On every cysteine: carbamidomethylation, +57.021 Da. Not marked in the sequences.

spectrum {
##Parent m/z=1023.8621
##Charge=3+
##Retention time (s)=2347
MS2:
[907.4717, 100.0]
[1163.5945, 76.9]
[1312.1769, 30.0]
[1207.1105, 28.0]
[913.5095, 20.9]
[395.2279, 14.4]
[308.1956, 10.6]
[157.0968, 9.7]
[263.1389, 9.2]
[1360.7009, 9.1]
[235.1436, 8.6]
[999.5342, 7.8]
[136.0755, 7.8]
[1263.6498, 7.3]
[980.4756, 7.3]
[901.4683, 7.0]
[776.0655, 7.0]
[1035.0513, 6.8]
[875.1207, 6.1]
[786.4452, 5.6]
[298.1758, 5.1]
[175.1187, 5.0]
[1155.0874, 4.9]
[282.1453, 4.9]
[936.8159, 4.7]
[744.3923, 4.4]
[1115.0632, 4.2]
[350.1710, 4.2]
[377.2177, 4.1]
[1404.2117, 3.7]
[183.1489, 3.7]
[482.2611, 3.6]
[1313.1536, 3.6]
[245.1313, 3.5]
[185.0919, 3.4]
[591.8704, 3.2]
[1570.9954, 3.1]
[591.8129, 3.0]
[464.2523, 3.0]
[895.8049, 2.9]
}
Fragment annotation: 175.1187 y(1); 786.4452 y(7); 913.5095 y(16)^2+; 999.5342 y(18)^2+; 1035.0513 y(19)^2+; 1115.0632 y(20)^2+; 1163.5945 y(21)^2+; 1207.1105 y(22)^2+; 1263.6498 y(23)^2+; 1312.1769 y(24)^2+; 1360.7009 y(25)^2+; 907.4717 y(25)^3+; 1404.2117 y(26)^2+; 263.1389 b(2); 350.1710 b(3); 744.3923 b(7); 1155.0874 y(21)-NH3^2+; 245.1313 b(2)-H2O; 235.1436 a(2); 157.0968 internal SP-CO; 185.0919 internal SP; 282.1453 internal SPP; 298.1758 internal PLS; 308.1956 internal PPL; 395.2279 internal SPPL; 136.0755 immonium Y
Candidate peptides:
- VYSPPLSPCAGDTQLERPTTLPSSLLNR [probable, 90%]
Error: +1.4 ppm
Bonds covered: 12 of 27
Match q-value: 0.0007
Measured neutral mass: 3068.564 Da
Stretches of unproven order: V1-Y2, G11-D12, T13-L21, P22-N27

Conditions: Cleavage enzyme: trypsin. The mass spectrometer was Orbitrap Fusion.